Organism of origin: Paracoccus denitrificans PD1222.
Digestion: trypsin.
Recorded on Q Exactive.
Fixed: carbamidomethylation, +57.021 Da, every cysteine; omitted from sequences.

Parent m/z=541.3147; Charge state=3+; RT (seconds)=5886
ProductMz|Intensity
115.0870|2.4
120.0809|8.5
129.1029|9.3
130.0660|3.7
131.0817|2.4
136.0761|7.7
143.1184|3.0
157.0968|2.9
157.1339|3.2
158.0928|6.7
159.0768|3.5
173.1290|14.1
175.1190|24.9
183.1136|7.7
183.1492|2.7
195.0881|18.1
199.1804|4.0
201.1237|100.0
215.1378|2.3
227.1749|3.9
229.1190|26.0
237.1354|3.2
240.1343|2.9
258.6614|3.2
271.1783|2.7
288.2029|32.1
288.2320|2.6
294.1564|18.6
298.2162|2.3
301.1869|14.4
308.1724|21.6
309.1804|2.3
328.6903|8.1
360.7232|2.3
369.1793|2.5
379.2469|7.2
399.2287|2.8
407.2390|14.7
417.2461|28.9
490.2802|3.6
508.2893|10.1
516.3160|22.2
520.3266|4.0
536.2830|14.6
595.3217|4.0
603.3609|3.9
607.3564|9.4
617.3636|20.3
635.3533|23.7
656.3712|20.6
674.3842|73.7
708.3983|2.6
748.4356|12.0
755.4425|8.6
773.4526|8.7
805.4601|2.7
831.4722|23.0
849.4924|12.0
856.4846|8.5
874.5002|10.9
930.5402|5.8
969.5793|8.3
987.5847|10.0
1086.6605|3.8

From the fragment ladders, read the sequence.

The 3+ precursor ion, m/z 541.3147, has neutral mass 1620.922 Da.

y series, C-terminal residue first, counted from water plus a proton (19.018):
y1 175.1190: +156.1012 = R
y2 288.2029: +113.0839 = L/I
y3 417.2461: +129.0432 = E
y4 516.3160: +99.0699 = V
y5 617.3636: +101.0476 = T
y6 674.3842: +57.0206 = G
y7 773.4526: +99.0684 = V
y8 874.5002: +101.0476 = T
y9 987.5847: +113.0845 = L/I
y10 1086.6605: +99.0758 = V
How far from the last y ion to MH+? 535.27 = residues left unassigned

The b-ion series, read from the N-terminus, with a start of 1.007 (one proton):
b2 229.1190: +228.1117 = possibly D + L/I, or E + V, or M + P
b4 399.2287: +170.1097 = possibly A + V, or G + L/I
b5 536.2830: +137.0543 = H
b6 635.3533: +99.0703 = V
b7 748.4356: +113.0823 = L/I
b8 849.4924: +101.0568 = T

That gives {228.1117}{170.1097}HVLTVGTVELR; these steps do not settle the rest. I and L are not distinguished.

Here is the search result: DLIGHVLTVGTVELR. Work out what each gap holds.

- DL: calculated 228.111, observed 228.1117
- IG: calculated 170.106, observed 170.1097
Total: 1620.920 Da calculated, 1620.922 Da from the precursor.

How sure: firm
Labelled peaks: 175.1190 (y1 +R), 288.2029 (y2 +L), 417.2461 (y3 +E), 516.3160 (y4 +V), 258.6614 (y4++), 617.3636 (y5 +T), 674.3842 (y6 +G), 773.4526 (y7 +V), 874.5002 (y8 +T), 987.5847 (y9 +L), 1086.6605 (y10 +V), 229.1190 (b2 +DL), 399.2287 (b4 +IG), 536.2830 (b5 +H), 635.3533 (b6 +V), 748.4356 (b7 +L), 849.4924 (b8 +T), 158.0928 (y1-NH3), 271.1783 (y2-NH3), 656.3712 (y6-H2O), 328.6903 (y6-H2O++), 755.4425 (y7-H2O), 856.4846 (y8-H2O), 969.5793 (y9-H2O), 603.3609 (y11-H2O++), 831.4722 (b8-H2O), 930.5402 (b9-H2O), 201.1237 (a2), 508.2893 (a5), 607.3564 (a6), 129.1029 (internal VG-CO), 131.0817 (internal GT-CO), 157.0968 (internal VG), 159.0768 (internal GT), 195.0881 (internal GH), 199.1804 (internal LI-CO), 215.1378 (internal LT), 227.1749 (internal LI), 237.1354 (internal HV), 294.1564 (internal GHV), 308.1724 (internal IGH), 407.2390 (internal IGHV)